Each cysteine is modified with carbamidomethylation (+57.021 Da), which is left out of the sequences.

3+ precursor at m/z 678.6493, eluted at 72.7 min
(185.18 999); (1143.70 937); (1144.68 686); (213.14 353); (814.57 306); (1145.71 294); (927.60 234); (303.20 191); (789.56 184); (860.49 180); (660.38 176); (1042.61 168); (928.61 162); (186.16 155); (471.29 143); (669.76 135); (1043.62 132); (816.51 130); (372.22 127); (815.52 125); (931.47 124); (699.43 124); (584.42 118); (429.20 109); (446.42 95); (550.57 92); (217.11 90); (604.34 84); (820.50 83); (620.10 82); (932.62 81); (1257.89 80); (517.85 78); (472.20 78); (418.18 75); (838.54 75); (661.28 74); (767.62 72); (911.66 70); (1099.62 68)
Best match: VIPDDFESEAAAEELDQR
Conf.: 90%
PTMs: none
Monoisotopic mass: 2032.9225 Da
Share of listed intensity explained: 35%
Bonds covered: 8 of 17
Organism: Toxoplasma gondii
Measured neutral mass: 2032.926 Da
Labelled peaks:
(185.18 999) a2; (1143.70 937) n/a; (1144.68 686) n/a; (213.14 353) b2; (814.57 306) n/a; (1145.71 294) n/a; (927.60 234) n/a; (303.20 191) y2; (789.56 184) y6; (860.49 180) y7; (660.38 176) y5; (1042.61 168) n/a; (928.61 162) n/a; (186.16 155) n/a; (471.29 143) n/a; (669.76 135) n/a; (1043.62 132) n/a; (816.51 130) b7; (372.22 127) n/a; (815.52 125) n/a; (931.47 124) y8; (699.43 124) n/a; (584.42 118) n/a; (429.20 109) n/a; (446.42 95) n/a; (550.57 92) n/a; (217.11 90) n/a; (604.34 84) n/a; (820.50 83) n/a; (620.10 82) n/a; (932.62 81) y8 13C; (1257.89 80) n/a; (517.85 78) n/a; (472.20 78) n/a; (418.18 75) y3; (838.54 75) n/a; (661.28 74) y5 13C; (767.62 72) n/a; (911.66 70) y16++; (1099.62 68) n/a

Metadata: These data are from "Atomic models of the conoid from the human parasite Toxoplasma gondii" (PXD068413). Biological source: Toxoplasma gondii. Protein digestion was performed with trypsin. For these measurements the instrument was Orbitrap Eclipse. The fragment scans are low resolution (about ±0.5 m/z).